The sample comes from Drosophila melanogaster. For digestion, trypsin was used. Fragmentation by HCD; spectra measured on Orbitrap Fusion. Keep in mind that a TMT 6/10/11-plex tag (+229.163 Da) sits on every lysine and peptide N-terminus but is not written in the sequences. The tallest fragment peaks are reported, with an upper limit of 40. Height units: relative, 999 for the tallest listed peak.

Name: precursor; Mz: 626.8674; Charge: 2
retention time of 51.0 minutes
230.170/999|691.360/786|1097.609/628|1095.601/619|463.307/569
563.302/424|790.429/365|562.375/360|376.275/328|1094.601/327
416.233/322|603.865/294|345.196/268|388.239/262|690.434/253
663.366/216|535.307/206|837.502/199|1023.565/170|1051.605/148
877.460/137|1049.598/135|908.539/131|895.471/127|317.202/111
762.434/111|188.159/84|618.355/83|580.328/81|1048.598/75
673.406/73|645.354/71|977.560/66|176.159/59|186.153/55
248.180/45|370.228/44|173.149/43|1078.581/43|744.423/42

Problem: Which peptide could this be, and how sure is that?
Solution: DAFGSLGK
Est. probability: 90%

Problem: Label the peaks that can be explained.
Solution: 376.275 (y1), 690.434 (y5), 837.502 (y6), 908.539 (y7), 345.196 (b1), 416.233 (b2), 563.302 (b3), 877.460 (b7), 673.406 (y5-NH3), 317.202 (a1), 388.239 (a2), 535.307 (a3), 618.355 (precursor-NH3++), 230.170 (intact tag)

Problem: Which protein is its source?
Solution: Phenoloxidase-activating factor 2 (Sph242, Q95RS6), residues 299 to 306.

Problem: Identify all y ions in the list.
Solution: y1, y5, y6 and y7.

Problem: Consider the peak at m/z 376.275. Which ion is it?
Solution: The ion observed at m/z 376.275 is y1. It represents the last residue (K), charge 1+.